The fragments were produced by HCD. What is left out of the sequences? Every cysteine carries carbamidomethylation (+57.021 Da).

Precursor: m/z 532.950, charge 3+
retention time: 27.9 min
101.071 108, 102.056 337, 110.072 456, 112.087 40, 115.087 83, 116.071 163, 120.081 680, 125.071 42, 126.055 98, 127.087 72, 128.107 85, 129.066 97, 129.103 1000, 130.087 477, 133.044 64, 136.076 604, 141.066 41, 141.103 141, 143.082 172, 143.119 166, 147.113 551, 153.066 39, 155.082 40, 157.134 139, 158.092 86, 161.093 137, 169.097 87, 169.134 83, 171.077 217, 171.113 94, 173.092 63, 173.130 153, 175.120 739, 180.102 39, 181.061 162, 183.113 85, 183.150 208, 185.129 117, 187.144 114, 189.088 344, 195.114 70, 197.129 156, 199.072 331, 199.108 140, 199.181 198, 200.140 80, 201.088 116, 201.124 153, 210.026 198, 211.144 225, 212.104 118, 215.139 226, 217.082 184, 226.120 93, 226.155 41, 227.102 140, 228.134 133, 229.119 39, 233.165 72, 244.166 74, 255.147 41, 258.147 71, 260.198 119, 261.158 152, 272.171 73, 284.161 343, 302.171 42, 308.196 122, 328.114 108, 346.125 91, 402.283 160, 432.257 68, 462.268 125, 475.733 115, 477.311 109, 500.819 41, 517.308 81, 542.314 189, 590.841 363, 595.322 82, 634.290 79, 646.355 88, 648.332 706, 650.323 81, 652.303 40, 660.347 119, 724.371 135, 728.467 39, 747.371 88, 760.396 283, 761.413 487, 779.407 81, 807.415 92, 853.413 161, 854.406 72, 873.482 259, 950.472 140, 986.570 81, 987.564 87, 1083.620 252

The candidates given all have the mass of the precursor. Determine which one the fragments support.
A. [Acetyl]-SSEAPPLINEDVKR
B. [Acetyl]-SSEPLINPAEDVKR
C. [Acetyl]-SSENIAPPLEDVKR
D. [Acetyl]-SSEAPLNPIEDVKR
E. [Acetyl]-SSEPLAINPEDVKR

Select A ([Acetyl]-SSEAPPLINEDVKR). The matched b and y ions number 12 for A, 6 for B, 6 for C, 9 for D and 6 for E.

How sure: probable, 90%
Peak assignments: {"y1": 175.120, "y10^2+": 590.841, "a2": 189.088, "a1": 102.056, "b2-H2O": 199.072, "y6": 760.396, "y7": 873.482, "y9": 1083.620, "y9^2+": 542.314, "b2": 217.082, "y3": 402.283, "PPL internal": 308.196, "b3-H2O": 328.114, "b3": 346.125, "y5": 646.355, "y1-NH3": 158.092, "y8": 986.570, "y4": 517.308, "imm R-NH3": 112.087}